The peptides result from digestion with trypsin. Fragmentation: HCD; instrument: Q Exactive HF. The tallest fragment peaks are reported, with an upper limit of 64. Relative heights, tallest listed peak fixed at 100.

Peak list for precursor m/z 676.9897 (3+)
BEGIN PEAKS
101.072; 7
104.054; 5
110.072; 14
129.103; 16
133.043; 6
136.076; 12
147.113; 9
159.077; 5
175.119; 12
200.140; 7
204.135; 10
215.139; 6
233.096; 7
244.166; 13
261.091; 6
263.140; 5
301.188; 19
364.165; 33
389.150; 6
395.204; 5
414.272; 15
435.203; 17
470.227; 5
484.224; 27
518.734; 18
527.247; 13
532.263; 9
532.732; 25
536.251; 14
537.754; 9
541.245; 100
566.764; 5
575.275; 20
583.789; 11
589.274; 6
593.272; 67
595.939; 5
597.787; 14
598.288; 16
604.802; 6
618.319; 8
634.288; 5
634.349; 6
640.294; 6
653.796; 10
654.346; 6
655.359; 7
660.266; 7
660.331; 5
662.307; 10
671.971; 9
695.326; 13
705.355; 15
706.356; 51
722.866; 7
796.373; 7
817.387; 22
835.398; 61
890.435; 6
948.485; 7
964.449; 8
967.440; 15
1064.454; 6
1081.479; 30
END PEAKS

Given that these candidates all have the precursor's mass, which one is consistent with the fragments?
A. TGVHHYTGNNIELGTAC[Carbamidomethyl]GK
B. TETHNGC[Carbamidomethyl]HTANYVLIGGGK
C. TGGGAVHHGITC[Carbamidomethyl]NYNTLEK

Answer: A, TGVHHYTGNNIELGTAC[Carbamidomethyl]GK. b and y ions with a match: 20 for A, 3 for B and 3 for C.

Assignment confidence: 99%
Fragment assignments: 110.072 = imm H; 129.103 = y1-H2O; 133.043 = imm C(cam); 136.076 = imm Y; 147.113 = y1; 159.077 = b2; 204.135 = y2; 364.165 = y3; 395.204 = b4; 435.203 = y4; 484.224 = b9++; 532.263 = b5; 532.732 = b10-NH3++; 536.251 = y5; 541.245 = b10++; 589.274 = b11-NH3++; 593.272 = y6; 597.787 = b11++; 598.288 = b11++ iso1; 653.796 = b12-NH3++; 662.307 = b12++; 695.326 = b6; 706.356 = y7; 796.373 = b7; 817.387 = y8-H2O; 835.398 = y8; 948.485 = y9; 967.440 = b9; 1064.454 = b10-NH3; 1081.479 = b10